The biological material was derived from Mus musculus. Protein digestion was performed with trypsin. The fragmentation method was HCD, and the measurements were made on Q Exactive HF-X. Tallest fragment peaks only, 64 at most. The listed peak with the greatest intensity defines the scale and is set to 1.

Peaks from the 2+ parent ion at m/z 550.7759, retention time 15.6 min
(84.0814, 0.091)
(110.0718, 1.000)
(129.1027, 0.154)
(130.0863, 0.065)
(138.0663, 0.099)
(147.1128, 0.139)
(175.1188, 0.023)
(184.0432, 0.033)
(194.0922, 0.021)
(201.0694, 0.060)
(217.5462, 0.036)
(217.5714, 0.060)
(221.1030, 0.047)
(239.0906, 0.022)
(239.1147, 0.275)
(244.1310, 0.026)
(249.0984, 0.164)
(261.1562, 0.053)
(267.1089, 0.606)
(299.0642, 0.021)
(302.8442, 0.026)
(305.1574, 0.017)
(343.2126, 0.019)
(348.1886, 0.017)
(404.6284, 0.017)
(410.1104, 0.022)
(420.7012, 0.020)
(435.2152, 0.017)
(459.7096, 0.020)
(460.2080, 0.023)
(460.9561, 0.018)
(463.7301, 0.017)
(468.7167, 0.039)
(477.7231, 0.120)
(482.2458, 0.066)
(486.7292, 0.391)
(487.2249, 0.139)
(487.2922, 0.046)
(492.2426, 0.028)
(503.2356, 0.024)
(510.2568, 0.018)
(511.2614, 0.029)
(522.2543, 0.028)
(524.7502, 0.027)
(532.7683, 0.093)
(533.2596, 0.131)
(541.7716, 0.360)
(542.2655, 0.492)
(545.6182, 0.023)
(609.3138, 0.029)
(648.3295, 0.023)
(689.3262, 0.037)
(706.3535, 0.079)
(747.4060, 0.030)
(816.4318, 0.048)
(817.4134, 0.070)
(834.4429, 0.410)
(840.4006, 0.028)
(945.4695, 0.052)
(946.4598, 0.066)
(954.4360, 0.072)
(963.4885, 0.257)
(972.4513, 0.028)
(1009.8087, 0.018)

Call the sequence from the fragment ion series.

Precursor: m/z 550.7759; charge: 2+; neutral mass: 1099.537 Da.

Reading from the C-terminal end, the y series starts at water plus a proton (19.018):
y1 147.1128: +128.0950 = K
y2 261.1562: +114.0434 = N
y3 348.1886: +87.0324 = S
y4 435.2152: +87.0266 = S
y5 492.2426: +57.0274 = G
y7 747.4060: +255.1634 = a gap that fits R + V (order open)
y8 834.4429: +87.0369 = S
y9 963.4885: +129.0456 = E
Delta mass, final y ion to intact peptide (MH+): 137.06 = H

The b-ion series, read from the N-terminus, with a start of 1.007 (one proton):
b2 267.1089: +266.1016 = a gap that fits E + H (order open)
b? 609.3138: +342.2049 = a stretch that the mass alone does not identify
b? 840.4006: +231.0868 = a gap that fits C + K, or C + Q (order open)
b? 954.4360: +114.0354 = N
Between the last b ion and the whole peptide (MH+ - H2O): 128.10 = K

From these steps alone: HES[255.1634 Da]GSSNK.

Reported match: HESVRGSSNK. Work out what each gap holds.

VR weighs 255.170, for the gap of 255.1634.
Calculated mass 1099.537 Da; observed 1099.537 Da.

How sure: confident, 99%
Explained peaks: {"immonium K-17": 84.0814, "immonium H": 110.0718, "y1-18": 129.1027, "y1-17": 130.0863, "y1": 147.1128, "a2": 239.1147, "y2-17": 244.1310, "b2-18": 249.0984, "y2": 261.1562, "b2": 267.1089, "b5^2": 305.1574, "y3": 348.1886, "b8^2": 420.7012, "y4": 435.2152, "b9-18^2": 468.7167, "b9^2": 477.7231, "y9^2": 482.2458, "y5": 492.2426, "prec-18^2": 541.7716, "prec-17^2": 542.2655, "b5": 609.3138, "y7": 747.4060, "y8-18": 816.4318, "y8-17": 817.4134, "y8": 834.4429, "b8": 840.4006, "y9-18": 945.4695, "y9-17": 946.4598, "b9": 954.4360, "y9": 963.4885}